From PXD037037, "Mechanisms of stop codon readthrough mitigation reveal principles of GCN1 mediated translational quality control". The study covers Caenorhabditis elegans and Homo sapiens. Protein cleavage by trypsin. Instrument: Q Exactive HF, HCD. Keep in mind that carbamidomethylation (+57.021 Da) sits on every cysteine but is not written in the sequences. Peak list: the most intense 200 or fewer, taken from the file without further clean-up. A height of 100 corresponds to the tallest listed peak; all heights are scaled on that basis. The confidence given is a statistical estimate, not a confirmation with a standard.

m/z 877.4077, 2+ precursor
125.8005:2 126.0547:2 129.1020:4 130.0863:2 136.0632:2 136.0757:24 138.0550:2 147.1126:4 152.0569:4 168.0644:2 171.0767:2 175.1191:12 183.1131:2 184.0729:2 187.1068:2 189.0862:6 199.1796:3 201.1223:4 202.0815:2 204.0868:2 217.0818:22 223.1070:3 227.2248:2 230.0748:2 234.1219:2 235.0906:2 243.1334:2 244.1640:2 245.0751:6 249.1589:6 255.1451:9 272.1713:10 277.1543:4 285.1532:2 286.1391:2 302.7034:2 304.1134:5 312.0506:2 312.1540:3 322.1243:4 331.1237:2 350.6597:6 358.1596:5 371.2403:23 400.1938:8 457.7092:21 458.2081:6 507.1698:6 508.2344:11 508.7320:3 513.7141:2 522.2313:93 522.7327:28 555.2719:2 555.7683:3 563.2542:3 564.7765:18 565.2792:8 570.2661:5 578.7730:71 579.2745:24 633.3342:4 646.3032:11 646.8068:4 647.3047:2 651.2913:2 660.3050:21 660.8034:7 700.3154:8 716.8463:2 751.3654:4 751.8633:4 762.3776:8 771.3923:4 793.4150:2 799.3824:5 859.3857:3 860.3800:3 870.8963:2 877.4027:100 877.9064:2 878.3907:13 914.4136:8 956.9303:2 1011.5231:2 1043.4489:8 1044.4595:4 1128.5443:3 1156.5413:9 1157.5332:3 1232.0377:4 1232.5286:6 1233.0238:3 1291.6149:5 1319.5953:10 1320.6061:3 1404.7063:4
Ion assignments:
Y immonium 136.0757
int IS-18 183.1131
int IS 201.1223
y2-18 217.0818
y2 235.0906
int EL 243.1334
int DE 245.0751
int LY-28 249.1589
int LY 277.1543
y3-18 304.1134
y3 322.1243
int DEL 358.1596
b3 400.1938
b7^2 457.7092
b7^2 isotope 458.2081
b8-17^2 513.7141
b8^2 522.2313
b8^2 isotope 522.7327
b4 563.2542
b9-17^2 570.2661
b9^2 578.7730
b9^2 isotope 579.2745
b10-18^2 651.2913
b10^2 660.3050
b10^2 isotope 660.8034
b5 700.3154
b11^2 716.8463
b12-18^2 751.3654
b12-18^2 isotope 751.8633
a6 771.3923
b6 799.3824
p^2 877.4027
p^2 isotope 877.9064
b7 914.4136
b8 1043.4489
b8 isotope 1044.4595
a9 1128.5443
b9 1156.5413
b10 1319.5953
b10 isotope 1320.6061
Sequences that fit: {"NREYHVDELYISES": "99%"}
Calculated monoisotopic mass: 1752.7955 Da | Precursor mass error: +3.1 ppm | Explained intensity: 68% | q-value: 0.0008 | Protein's organism: Caenorhabditis elegans | Observed mass: 1752.801 Da | Residues the ladder does not order: N1-E3, E13-S14